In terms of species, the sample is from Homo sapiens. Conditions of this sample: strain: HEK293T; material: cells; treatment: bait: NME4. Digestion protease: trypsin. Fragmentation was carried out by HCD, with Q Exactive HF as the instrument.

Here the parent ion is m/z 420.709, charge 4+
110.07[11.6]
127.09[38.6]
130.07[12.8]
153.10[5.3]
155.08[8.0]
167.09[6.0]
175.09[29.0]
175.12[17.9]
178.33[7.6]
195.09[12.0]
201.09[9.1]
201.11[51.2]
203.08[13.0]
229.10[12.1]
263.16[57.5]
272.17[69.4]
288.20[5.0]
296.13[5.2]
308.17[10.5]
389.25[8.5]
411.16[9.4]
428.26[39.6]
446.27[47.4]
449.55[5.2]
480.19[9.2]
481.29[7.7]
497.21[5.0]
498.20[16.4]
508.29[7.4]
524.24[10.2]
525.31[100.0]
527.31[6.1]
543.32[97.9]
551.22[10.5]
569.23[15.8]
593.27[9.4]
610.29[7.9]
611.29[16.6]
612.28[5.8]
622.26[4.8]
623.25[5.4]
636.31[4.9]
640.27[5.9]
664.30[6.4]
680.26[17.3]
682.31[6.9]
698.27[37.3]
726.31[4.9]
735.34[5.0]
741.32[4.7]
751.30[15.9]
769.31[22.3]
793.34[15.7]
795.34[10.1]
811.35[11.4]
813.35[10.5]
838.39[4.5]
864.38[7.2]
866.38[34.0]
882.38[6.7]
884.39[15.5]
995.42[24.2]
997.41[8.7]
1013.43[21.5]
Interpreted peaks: none made
Leading candidate: no confident match
Measured neutral mass: 1678.807 Da